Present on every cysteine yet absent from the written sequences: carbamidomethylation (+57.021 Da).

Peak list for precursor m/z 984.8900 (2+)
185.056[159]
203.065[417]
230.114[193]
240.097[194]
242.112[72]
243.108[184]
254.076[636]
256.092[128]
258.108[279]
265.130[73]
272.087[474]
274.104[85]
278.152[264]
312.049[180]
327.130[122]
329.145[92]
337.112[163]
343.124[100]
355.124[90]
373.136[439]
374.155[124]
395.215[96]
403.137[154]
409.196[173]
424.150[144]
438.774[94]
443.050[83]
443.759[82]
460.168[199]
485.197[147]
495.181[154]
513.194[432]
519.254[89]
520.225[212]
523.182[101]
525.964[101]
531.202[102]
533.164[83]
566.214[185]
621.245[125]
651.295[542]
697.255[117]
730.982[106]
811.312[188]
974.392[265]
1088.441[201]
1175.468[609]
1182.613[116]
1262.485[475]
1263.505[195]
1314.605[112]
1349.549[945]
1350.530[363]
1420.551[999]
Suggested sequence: DSSTSAASSSNYCNQMMK [confident, 99%]
Molecular formula: C75H121N23O33S3; Calculated mass: 1967.7659 Da; Precursor mass error: -0.2 ppm; Intensity explained: 58%; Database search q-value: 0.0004; Source protein: Ribonuclease pancreatic (RNASE1, P61823); Taxon: Bos taurus; Termini: one end was not made by the enzyme; Order not shown by the fragments: D1-S2, S3-A6, N14-Q15, M17-K18
Fragment ions: 185.056 b2-H2O; 203.065 b2; 230.114 internal-SAA; 243.108 internal-NQ; 272.087 b3-H2O; 278.152 y2; 373.136 b4-H2O; 403.137 internal-CNQ; 409.196 y3; 460.168 b5-H2O; 520.225 y4-NH3; 531.202 b6-H2O; 651.295 y5; 811.312 y6; 974.392 y7; 1088.441 y8; 1175.468 y9; 1262.485 y10; 1349.549 y11; 1420.551 y12

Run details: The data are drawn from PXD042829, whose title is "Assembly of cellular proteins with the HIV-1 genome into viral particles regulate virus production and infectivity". Sample origin: Homo sapiens. Sample conditions: strain: SupT1; material: virion RNA interactome capture eluate (oligo(dT) capture of purified viral particles). Enzymatic digestion was performed using trypsin. The mass spectrometer used for acquisition was Q Exactive. Where isotope peaks gave a fragment's charge, it was converted to its singly charged m/z.